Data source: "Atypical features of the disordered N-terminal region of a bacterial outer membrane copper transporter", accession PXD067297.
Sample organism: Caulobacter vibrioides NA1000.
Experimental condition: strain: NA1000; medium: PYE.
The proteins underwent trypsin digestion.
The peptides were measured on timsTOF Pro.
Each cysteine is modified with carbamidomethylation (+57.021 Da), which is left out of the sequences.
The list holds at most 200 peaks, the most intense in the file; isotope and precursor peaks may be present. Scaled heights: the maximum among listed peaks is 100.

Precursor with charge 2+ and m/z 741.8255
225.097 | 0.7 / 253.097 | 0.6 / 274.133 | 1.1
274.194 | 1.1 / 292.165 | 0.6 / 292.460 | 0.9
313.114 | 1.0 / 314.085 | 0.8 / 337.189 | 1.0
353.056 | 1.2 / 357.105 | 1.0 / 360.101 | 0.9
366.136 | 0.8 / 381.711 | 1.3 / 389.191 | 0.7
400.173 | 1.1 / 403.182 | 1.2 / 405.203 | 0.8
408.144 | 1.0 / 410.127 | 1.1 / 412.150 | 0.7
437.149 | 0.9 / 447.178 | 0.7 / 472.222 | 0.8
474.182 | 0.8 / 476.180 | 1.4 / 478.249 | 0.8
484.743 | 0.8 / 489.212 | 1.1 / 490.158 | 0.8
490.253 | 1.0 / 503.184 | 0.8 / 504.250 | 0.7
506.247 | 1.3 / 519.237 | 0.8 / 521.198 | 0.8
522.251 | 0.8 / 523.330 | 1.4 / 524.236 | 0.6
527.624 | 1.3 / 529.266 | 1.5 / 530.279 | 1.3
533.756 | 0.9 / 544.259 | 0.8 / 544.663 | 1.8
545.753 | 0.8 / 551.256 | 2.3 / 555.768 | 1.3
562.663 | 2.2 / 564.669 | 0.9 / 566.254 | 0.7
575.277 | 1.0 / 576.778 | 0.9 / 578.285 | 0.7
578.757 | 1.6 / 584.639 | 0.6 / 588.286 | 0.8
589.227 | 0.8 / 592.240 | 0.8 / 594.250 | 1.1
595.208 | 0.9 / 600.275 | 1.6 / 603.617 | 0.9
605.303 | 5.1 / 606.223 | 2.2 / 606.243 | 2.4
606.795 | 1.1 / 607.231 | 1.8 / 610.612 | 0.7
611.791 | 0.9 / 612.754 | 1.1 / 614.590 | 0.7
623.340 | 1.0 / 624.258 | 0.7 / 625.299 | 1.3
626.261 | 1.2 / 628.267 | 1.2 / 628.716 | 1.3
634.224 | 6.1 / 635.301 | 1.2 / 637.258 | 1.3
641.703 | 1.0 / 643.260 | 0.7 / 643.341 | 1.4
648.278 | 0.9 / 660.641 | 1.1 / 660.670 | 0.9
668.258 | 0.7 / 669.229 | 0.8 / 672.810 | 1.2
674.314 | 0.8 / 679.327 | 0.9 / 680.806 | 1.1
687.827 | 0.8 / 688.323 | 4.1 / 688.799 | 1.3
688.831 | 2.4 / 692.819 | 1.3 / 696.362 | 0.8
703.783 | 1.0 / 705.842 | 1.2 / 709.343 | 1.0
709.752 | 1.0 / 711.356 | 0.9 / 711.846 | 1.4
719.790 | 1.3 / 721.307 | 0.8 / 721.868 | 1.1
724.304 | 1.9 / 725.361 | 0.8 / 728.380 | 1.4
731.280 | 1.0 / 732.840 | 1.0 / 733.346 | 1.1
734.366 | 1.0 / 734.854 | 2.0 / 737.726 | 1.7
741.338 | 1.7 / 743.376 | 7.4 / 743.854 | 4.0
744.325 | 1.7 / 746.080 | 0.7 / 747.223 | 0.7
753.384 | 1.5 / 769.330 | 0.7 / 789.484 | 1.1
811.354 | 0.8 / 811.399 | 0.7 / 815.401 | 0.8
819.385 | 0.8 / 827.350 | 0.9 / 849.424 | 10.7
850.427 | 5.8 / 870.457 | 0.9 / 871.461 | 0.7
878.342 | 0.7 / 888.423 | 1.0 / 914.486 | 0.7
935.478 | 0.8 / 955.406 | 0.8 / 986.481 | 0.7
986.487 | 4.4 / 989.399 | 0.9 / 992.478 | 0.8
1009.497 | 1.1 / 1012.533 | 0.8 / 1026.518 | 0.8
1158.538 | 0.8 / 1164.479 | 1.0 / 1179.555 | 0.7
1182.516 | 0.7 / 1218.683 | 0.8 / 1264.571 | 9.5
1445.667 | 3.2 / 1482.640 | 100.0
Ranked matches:
1) SMYDHPFQWGSK	99%
Modifications: none; Elemental formula: C68H91N17O19S; Calculated mass: 1481.6398 Da; Intensity explained: 47%; Cleavages seen: 6 of 11; Observed mass: 1481.636 Da; Peptide ends: one end was not made by the enzyme; Order not shown by the fragments: S1-M2, Q8-K12
Assignments:
1482.64 prec
849.42 y7
1264.57 y10
634.22 b5
850.43 y7+i
605.30 y5
986.49 y8
551.26 y9²⁺
731.28 b6
734.37 y6-H2O
484.74 y8-H2O²⁺
878.34 b7